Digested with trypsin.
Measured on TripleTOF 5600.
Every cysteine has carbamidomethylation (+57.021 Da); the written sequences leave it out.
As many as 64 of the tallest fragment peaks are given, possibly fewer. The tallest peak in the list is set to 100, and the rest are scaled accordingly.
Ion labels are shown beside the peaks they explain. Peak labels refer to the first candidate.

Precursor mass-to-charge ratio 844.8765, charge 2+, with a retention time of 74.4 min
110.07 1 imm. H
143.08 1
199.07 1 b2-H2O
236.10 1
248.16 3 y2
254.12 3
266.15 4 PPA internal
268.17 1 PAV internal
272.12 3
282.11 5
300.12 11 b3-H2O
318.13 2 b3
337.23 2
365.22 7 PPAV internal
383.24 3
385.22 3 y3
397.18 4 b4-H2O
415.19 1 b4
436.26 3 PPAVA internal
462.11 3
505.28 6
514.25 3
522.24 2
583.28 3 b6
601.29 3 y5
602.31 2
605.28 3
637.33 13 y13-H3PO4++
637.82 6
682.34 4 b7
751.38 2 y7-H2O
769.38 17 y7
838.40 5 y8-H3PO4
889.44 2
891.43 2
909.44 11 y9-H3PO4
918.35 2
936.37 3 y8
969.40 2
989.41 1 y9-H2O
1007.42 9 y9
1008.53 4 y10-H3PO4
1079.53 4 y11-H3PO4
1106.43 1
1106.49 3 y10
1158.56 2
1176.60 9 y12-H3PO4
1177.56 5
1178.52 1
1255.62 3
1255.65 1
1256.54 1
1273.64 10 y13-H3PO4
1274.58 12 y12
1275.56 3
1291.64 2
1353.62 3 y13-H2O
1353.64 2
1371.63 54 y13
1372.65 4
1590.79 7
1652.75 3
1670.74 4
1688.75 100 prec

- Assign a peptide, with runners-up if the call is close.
  [+42.0106]-SSTPPAVAS[+79.9663]PASEHTK
Estimated confidence: 0.99
Also possible: n/a

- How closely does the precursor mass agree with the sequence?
  Since the calculated m/z is 844.8800, the error works out to -4.1 ppm.

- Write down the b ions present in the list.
  b3, b4, b6 and b7.

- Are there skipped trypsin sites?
  None were missed.

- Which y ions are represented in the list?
  y2, y3, y5, y7, y8, y9, y10, y12 and y13.